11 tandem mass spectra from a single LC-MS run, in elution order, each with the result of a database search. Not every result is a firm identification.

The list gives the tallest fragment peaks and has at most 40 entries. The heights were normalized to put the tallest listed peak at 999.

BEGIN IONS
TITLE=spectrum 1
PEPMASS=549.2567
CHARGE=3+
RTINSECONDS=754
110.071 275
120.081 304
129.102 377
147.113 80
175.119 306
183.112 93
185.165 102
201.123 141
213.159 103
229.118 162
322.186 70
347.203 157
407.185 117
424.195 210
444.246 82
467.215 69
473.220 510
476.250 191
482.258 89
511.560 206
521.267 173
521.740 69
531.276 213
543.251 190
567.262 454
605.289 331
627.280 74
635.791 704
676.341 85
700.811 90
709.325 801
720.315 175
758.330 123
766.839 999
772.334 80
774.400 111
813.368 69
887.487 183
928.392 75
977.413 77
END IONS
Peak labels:
* 110.071 = immonium H
* 120.081 = immonium F
* 175.119 = y1
* 201.123 = a2
* 229.118 = b2
* 347.203 = y3
* 424.195 = y10+++
* 473.220 = y11+++
* 476.250 = y4
* 511.560 = y12+++
* 543.251 = prec-H2O+++
* 567.262 = y9++
* 605.289 = y5
* 627.280 = y10-NH3++
* 635.791 = y10++
* 700.811 = b11++
* 709.325 = y11++
* 720.315 = y6
* 758.330 = y12-NH3++
* 766.839 = y12++
* 977.413 = y8
ID: LDFHRQEDEETAR
Probability: 99%
Theoretical neutral mass: 1644.7492 Da
From protein: DNA mismatch repair protein MutL (mutL, B2ULE2)
Position in protein: 418-430

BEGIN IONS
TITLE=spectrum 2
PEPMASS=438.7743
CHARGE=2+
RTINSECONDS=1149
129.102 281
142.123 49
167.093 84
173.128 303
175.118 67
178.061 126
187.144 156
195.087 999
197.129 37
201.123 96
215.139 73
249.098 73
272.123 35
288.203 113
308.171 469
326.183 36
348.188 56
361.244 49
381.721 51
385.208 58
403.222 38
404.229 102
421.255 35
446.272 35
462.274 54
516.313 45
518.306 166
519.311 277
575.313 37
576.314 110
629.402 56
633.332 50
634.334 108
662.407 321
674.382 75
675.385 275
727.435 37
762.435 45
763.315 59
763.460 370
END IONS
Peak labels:
* 129.102 = y1-H2O
* 187.144 = a2
* 197.129 = b2-H2O
* 215.139 = b2
* 361.244 = y3
* 385.208 = b4-H2O
* 403.222 = b4
* 662.407 = y6
* 763.460 = y7
ID: ITSTLTLK
Probability: 99%
Theoretical neutral mass: 875.5328 Da
From protein: Glycoside hydrolase family 2 sugar binding (Amuc_0290, B2UMS6)
Position in protein: 405-412

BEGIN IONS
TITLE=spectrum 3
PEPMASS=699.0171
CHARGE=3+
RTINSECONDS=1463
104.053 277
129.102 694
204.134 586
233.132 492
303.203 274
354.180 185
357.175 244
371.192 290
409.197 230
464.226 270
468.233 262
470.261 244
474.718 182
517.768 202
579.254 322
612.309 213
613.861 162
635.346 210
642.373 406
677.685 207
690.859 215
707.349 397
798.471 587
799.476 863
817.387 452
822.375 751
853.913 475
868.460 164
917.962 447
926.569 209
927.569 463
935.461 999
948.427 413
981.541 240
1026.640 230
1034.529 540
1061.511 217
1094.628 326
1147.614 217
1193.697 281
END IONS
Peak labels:
* 104.053 = immonium M
* 233.132 = a2
* 354.180 = y6++
* 409.197 = b8++
* 464.226 = y4
* 468.233 = y8++
* 474.718 = b9++
* 517.768 = y9++
* 579.254 = y5
* 612.309 = y17+++
* 677.685 = prec-CH4SO+++
* 707.349 = y6
* 817.387 = b8
* 822.375 = y7
* 853.913 = y16++
* 917.962 = y17++
* 935.461 = y8
* 948.427 = b9
* 1034.529 = y9
* 1061.511 = b10
* 1147.614 = y10
ID: M(+15.99)IKGEGQGMLVLDKDMSAR
Probability: 99%
Theoretical neutral mass: 2094.0272 Da
From protein: Ferritin (Amuc_1703, B2UM77)
Position in protein: 138-156
Probably co-isolated: IGAEVKPGDILVGK/2 at m/z 698.41, with y2 204.134, y3 303.203, b4 371.192, b5 470.261, y8 798.471, y9 926.569

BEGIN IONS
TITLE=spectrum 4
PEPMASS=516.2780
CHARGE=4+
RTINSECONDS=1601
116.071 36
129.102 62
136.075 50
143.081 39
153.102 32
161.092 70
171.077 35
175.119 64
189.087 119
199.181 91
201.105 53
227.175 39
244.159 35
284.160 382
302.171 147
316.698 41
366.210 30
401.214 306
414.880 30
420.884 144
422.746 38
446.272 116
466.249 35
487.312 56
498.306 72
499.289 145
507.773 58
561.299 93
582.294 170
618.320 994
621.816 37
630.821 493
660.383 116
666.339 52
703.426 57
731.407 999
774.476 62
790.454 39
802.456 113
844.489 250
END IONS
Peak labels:
* 136.075 = immonium Y
* 143.081 = internal AA
* 161.092 = internal TS-CO
* 171.077 = internal TS-H2O
* 175.119 = y1
* 189.087 = internal TS
* 244.159 = y4++
* 284.160 = internal TSL-H2O
* 302.171 = internal TSL
* 366.210 = b7++
* 420.884 = y11+++
* 466.249 = y8++
* 487.312 = y4
* 507.773 = y9-H2O++
* 582.294 = y10++
* 621.816 = y11-H2O++
* 630.821 = y11++
* 660.383 = b6
* 666.339 = y12++
* 802.456 = b8
ID: LRVAGYAAPMTSLEDGVRR
Probability: 90%
Theoretical neutral mass: 2061.0789 Da
From protein: ADP-L-glycero-D-manno-heptose-6-epimerase (hldD, B2UQ57)
Position in protein: 297-315

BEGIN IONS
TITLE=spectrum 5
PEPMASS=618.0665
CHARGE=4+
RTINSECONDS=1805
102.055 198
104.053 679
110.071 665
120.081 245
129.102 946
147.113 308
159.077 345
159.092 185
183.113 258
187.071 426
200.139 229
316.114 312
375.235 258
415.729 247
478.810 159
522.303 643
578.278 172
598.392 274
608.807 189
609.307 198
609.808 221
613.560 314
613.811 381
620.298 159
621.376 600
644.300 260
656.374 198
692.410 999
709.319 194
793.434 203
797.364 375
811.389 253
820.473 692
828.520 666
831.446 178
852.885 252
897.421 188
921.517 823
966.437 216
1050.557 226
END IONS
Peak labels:
* 102.055 = immonium E
* 104.053 = immonium M
* 110.071 = immonium H
* 129.102 = y1-H2O
* 147.113 = y1
* 159.092 = immonium W
* 200.139 = a2
* 415.729 = b8-H2O++
* 613.560 = prec-H2O++++
* 613.811 = prec-NH3++++
* 620.298 = y10++
* 644.300 = y17+++
* 656.374 = y6
* 793.434 = y7
* 811.389 = y14++
* 831.446 = b8-NH3
* 897.421 = y16++
ID: QVVLVHGDPDAVEWMHHTLSAK
Probability: 90%
Theoretical neutral mass: 2468.2271 Da
From protein: Beta-lactamase domain protein (Amuc_1883, B2UN86)
Position in protein: 416-437

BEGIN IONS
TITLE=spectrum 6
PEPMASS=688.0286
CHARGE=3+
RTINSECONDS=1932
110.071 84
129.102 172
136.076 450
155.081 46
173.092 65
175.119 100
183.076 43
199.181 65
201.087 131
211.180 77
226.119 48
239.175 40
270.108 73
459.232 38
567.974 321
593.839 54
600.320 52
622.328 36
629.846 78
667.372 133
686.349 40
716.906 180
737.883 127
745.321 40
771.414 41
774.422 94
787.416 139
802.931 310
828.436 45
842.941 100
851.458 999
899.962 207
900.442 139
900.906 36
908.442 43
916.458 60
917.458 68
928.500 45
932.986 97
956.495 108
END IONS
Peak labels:
* 129.102 = y1-H2O
* 136.076 = immonium Y
* 199.181 = a2
* 916.458 = y9
* 917.458 = y9 13C
ID: ILPGDAFVVYAPGPDGKSMK
Probability: 60%

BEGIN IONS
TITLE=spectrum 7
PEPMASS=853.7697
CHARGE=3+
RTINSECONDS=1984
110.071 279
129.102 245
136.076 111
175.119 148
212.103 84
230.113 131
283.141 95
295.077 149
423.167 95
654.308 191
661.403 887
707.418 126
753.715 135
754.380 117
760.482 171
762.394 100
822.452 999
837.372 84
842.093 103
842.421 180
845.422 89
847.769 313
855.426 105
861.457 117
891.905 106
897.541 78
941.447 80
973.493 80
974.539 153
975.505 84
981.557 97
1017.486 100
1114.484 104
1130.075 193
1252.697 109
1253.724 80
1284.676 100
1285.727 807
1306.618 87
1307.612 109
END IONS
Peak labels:
* 110.071 = immonium H
* 136.076 = immonium Y
* 175.119 = y1
* 212.103 = b2-H2O
* 230.113 = b2
* 283.141 = b3-H2O
* 661.403 = y5
* 753.715 = y19+++
* 760.482 = y6
* 847.769 = prec-H2O+++
* 855.426 = y14++
* 891.905 = b16-NH3++
* 897.541 = y7
* 941.447 = b17-NH3++
* 973.493 = y16++
* 1130.075 = y19++
* 1284.676 = y11
ID: QTAPLCHVYYVSDANHVPYLLR
Probability: 90%
Theoretical neutral mass: 2558.2740 Da
From protein: PDZ domain-containing protein (Amuc_2107, B2UPN8)
Position in protein: 23-44

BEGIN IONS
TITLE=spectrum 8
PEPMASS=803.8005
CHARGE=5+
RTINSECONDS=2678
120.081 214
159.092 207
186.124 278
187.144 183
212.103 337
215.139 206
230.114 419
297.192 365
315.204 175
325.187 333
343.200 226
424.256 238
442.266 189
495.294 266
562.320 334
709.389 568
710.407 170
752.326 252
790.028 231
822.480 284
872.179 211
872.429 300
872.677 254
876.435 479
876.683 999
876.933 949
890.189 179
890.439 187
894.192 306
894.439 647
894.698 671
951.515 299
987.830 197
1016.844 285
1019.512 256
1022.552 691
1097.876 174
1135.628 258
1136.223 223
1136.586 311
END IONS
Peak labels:
* 120.081 = immonium F
* 159.092 = immonium W
* 187.144 = internal TL-CO
* 212.103 = b3-H2O
* 215.139 = internal TL
* 230.114 = b3
* 315.204 = a4
* 325.187 = b4-H2O
* 343.200 = b4
* 424.256 = b5-H2O
* 442.266 = b5
* 495.294 = b6-H2O
* 562.320 = y5
* 709.389 = y6
* 822.480 = y7
* 951.515 = y8
* 987.830 = y26+++
* 1016.844 = y27+++
* 1022.552 = y9
* 1097.876 = y29+++
* 1135.628 = y10
ID: AGTLVAPNGWSPEHGPREDGVMHDQQLIAELFSNTIK
Probability: 45%
Lower-ranked matches: AGTLVAPNGWSPEHGPREDGVMHDQQIIAELFSNTIK 45%
Leucine and isoleucine cannot be told apart here.

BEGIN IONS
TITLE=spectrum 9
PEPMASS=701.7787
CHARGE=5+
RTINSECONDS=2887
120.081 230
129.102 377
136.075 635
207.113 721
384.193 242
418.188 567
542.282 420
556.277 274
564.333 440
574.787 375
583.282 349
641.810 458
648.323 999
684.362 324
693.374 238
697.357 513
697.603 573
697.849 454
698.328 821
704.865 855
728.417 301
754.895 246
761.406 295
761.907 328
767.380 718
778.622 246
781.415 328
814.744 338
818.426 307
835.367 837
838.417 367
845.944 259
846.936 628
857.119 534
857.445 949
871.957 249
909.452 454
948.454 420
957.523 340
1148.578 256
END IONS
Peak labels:
* 136.075 = immonium Y
* 384.193 = y7++
* 564.333 = b10++
* 728.417 = b14++
* 767.380 = y7
* 838.417 = y8
* 909.452 = y9
* 957.523 = b19++
ID: YKDRPGIIALIGSALSSNGINIDNIAAPADHATR
Probability: 60%

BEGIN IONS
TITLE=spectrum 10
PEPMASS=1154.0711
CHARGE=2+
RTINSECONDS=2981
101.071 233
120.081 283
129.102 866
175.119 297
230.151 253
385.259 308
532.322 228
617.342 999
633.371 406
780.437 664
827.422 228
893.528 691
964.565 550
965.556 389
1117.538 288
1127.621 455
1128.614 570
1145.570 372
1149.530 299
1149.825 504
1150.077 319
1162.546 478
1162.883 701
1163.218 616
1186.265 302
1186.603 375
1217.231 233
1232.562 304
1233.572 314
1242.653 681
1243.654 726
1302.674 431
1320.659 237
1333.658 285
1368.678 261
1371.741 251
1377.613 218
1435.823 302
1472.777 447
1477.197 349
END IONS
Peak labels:
* 101.071 = immonium Q
* 120.081 = immonium F
* 175.119 = y1
* 617.342 = b5
* 1117.538 = b10
* 1145.570 = prec-NH3++
* 1232.562 = b11
* 1233.572 = b11 13C
ID: FRVVDGEQADDSGLQVSLTDR
Probability: 60%

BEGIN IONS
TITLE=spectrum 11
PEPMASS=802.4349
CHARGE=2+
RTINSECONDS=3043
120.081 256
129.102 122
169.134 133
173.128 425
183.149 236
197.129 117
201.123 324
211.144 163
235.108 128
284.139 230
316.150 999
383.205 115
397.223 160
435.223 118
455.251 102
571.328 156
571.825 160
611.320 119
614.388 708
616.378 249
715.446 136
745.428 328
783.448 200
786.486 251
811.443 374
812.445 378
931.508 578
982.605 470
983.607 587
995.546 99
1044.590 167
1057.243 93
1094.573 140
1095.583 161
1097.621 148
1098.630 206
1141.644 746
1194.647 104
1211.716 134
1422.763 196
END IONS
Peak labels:
* 120.081 = immonium F
* 129.102 = y1-H2O
* 173.128 = a2
* 183.149 = internal PI-CO
* 201.123 = b2
* 211.144 = internal PI
* 316.150 = b3
* 397.223 = internal PIW
* 571.328 = y10++
* 571.825 = y10++ 13C
* 614.388 = y6
* 745.428 = y7
* 931.508 = y8
* 1044.590 = y9
* 1141.644 = y10
ID: SLDFPIWMPSALVK
Probability: 99%
Theoretical neutral mass: 1602.8480 Da
From protein: ABC transporter permease (Amuc_1167, B2URA7)
Position in protein: 6-19
Probably co-isolated: EANRLNIPWVLDPVAVGALSLR/3 at m/z 801.79, with y6 616.378, y7 715.446, y8 786.486, b7 811.443, y10 982.605, b9 1094.573

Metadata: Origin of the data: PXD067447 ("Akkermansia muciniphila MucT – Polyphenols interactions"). This sample is of Akkermansia muciniphila ATCC BAA-835 origin. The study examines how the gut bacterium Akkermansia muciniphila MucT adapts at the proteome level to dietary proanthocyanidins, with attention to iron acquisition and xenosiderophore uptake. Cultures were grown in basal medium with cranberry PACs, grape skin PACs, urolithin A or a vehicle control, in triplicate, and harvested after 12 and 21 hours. Sample conditions: strain: MucT (ATCC BAA-835); material: cells; medium: basal medium; treatment: vehicle control; time: 21 h. Protease used: trypsin. Fragmentation was carried out by HCD, with Orbitrap Exploris 480 as the instrument.